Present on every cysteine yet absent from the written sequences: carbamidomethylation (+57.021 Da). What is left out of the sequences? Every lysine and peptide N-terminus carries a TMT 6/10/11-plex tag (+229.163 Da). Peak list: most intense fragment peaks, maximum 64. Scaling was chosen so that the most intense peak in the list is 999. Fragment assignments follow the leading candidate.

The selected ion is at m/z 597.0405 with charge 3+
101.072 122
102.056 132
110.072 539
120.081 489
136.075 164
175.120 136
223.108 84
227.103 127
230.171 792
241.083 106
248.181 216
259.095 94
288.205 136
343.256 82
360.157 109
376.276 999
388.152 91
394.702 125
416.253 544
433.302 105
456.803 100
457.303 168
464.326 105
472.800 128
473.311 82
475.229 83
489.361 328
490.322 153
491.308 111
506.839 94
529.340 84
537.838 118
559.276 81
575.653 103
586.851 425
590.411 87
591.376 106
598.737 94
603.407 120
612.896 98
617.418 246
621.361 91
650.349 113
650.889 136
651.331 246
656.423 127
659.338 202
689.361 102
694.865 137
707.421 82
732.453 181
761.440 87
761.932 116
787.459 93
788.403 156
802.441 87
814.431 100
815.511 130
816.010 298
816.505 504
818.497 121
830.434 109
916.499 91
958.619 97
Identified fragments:
ion	m/z
y1 +K	376.276
y2 +L	489.361
y3 +Q	617.418
y4 +D	732.453
y6 +LL	958.619
b3 2+ +KED	416.253
b4 2+ +L	472.800
b5 2+ +L	529.340
b6 2+ +D	586.851
b7 2+ +Q	650.889
b8 2+ +L	707.421
precursor-NH3 3+	591.376
imm. Q	101.072
imm. E	102.056
whole tag	230.171
Potential peptides:
1) KEDLLDQLK (confidence 99%)
Mods: only the fixed ones; Monoisotopic mass: 1788.0965 Da; Error: +1.8 ppm; Intensity explained: 38%; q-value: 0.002; Protein's organism: Rattus norvegicus; Neutral mass: 1788.100 Da; Stretches of unproven order: K1-D3

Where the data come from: The material is from Rattus norvegicus. Sample details: material: adenohypophysis; multiplexed conditions: negative control and GnRH (gonadorelin) treated. The proteins had been digested by trypsin. Instrument and fragmentation method: Q Exactive HF, HCD.